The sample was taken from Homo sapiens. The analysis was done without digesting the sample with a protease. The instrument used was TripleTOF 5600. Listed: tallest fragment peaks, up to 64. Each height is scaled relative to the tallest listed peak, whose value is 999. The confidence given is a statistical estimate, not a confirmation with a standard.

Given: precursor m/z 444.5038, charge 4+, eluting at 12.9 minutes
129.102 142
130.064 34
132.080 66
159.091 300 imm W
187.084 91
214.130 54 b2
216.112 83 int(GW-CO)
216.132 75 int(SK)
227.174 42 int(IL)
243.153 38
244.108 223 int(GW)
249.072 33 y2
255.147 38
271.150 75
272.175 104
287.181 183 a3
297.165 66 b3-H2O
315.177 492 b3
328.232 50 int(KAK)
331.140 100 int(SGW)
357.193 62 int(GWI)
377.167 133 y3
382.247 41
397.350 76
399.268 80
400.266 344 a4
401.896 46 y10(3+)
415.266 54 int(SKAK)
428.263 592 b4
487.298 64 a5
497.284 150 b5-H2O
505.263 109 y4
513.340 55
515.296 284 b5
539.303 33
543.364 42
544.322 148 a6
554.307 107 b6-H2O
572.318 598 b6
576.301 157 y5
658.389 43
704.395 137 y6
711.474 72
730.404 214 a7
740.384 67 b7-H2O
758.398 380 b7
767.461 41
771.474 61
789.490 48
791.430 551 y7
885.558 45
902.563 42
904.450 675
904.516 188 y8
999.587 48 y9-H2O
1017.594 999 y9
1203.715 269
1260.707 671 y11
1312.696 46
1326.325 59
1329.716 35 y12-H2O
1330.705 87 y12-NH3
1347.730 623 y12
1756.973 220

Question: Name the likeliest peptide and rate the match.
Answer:
#1 RGTLSGWILSKAKKDD (99%)

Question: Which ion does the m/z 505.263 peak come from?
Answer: Ion: y4. m/z: 505.263. Corresponds to the last 4 residues (KKDD), charge 1+.

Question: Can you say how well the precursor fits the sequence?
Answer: The computed m/z is 444.5007; the error is therefore +7.0 ppm.